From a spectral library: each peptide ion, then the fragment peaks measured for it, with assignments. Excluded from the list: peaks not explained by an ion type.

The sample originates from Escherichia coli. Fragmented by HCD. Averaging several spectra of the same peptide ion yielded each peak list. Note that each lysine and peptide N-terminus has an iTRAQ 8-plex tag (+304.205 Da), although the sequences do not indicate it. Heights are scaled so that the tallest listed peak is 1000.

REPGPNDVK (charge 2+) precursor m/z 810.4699
305.212 ... 230 [intact tag]
451.318 ... 507 [y1]
461.314 ... 265 [b1]
535.782 ... 483 [b7++]
550.387 ... 546 [y2]
562.363 ... 190 [a2]
573.331 ... 211 [b2-NH3]
585.318 ... 100 [b8++]
590.356 ... 361 [b2]
744.432 ... 73 [b4]
801.960 ... 331 [precursor-NH3++]
1030.588 ... 220 [y7]
1053.532 ... 160 [b7-NH3]
1070.556 ... 1000 [b7]
Certainty: secure